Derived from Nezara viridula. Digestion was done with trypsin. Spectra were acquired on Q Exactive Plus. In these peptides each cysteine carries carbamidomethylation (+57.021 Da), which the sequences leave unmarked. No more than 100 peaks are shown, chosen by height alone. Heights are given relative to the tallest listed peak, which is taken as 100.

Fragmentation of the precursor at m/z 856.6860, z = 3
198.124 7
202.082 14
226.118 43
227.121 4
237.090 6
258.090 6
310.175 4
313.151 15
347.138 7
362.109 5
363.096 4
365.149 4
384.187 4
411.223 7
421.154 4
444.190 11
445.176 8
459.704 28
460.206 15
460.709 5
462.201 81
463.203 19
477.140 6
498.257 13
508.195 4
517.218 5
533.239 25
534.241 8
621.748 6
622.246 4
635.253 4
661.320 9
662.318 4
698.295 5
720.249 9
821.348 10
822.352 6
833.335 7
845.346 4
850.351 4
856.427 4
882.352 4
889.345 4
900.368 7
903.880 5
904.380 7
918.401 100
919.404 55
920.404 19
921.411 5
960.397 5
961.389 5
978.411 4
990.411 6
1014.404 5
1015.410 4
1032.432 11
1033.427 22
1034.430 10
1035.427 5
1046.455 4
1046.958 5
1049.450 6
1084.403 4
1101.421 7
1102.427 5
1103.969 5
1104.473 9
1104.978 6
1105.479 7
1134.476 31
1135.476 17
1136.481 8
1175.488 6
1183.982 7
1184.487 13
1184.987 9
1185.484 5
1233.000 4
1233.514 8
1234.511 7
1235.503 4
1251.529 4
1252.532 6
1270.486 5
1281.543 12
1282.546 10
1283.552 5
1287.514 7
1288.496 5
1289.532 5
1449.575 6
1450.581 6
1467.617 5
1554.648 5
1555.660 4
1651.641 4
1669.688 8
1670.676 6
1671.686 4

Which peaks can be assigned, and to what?
310.175 -> y2 | 411.223 -> y3 | 498.257 -> y4 | 661.320 -> y5 | 821.348 -> y6 | 918.401 -> y7 | 459.704 -> y7²⁺ | 1033.427 -> y8 | 517.218 -> y8²⁺ | 1134.476 -> y9 | 1281.543 -> y10 | 1467.617 -> y11 | 1554.648 -> y12 | 1669.688 -> y13 | 903.880 -> y14²⁺ | 1046.455 -> y17²⁺ | 1103.969 -> y18²⁺ | 1183.982 -> y19²⁺ | 202.082 -> b2 | 362.109 -> b3 | 477.140 -> b4 | 1014.404 -> b9 | 1101.421 -> b10 | 1287.514 -> b11 | 1175.488 -> y19-NH3²⁺ | 1084.403 -> b10-NH3 | 1270.486 -> b11-NH3 | 635.253 -> b11-H2O²⁺ | 258.090 -> internal-PC | 363.096 -> internal-SCD | 421.154 -> internal-PCY | 460.206 -> y7²⁺+i | 460.709 -> y7²⁺+2i | 662.318 -> y5+i | 822.352 -> y6+i | 904.380 -> y14²⁺+i | 919.404 -> y7+i | 920.404 -> y7+2i | 921.411 -> y7+3i | 1015.410 -> b9+i | 1034.430 -> y8+i | 1035.427 -> y8+2i | 1046.958 -> y17²⁺+i | 1102.427 -> b10+i | 1104.473 -> y18²⁺+i | 1104.978 -> y18²⁺+2i | 1105.479 -> y18²⁺+3i | 1135.476 -> y9+i | 1136.481 -> y9+2i | 1184.487 -> y19²⁺+i | 1184.987 -> y19²⁺+2i | 1185.484 -> y19²⁺+3i | 1282.546 -> y10+i | 1283.552 -> y10+2i | 1555.660 -> y12+i

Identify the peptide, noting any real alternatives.
NSCDLTAHN(deam)SWFTDPCYSTYK
Assignment confidence: 99%
Not ruled out: none close

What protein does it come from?
SUEL-type lectin domain-containing protein (NEZAVI_LOCUS4999, A0A9P0EDJ1), residues 100 to 120.

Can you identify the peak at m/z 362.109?
m/z 362.109 is labelled b3, which refers to the first 3 residues (NSC), charge 1+.